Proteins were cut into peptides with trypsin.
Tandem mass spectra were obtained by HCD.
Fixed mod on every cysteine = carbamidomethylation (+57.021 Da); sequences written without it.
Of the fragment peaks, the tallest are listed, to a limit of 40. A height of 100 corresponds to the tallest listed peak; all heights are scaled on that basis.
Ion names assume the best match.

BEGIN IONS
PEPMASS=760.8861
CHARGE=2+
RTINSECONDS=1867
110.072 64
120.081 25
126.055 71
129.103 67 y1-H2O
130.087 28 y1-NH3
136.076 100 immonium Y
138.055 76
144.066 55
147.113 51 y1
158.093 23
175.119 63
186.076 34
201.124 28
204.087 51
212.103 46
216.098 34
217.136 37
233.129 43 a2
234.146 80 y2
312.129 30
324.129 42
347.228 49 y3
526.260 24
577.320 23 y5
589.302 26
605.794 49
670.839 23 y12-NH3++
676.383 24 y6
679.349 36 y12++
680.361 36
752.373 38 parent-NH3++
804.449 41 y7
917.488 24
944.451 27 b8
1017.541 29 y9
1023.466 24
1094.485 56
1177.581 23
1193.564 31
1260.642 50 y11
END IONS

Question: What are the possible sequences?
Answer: YPNENVQVTEISK
Conf.: very high
Other candidates: none in contention

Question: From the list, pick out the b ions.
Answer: b8.

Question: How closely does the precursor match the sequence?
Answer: By calculation the m/z is 760.8832, which means an error of +3.8 ppm.

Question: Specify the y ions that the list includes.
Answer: y1, y2, y3, y5, y6, y7, y9, y11 and y12.

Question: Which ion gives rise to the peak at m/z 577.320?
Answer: m/z 577.320: y5, the last 5 residues (TEISK), charge 1+.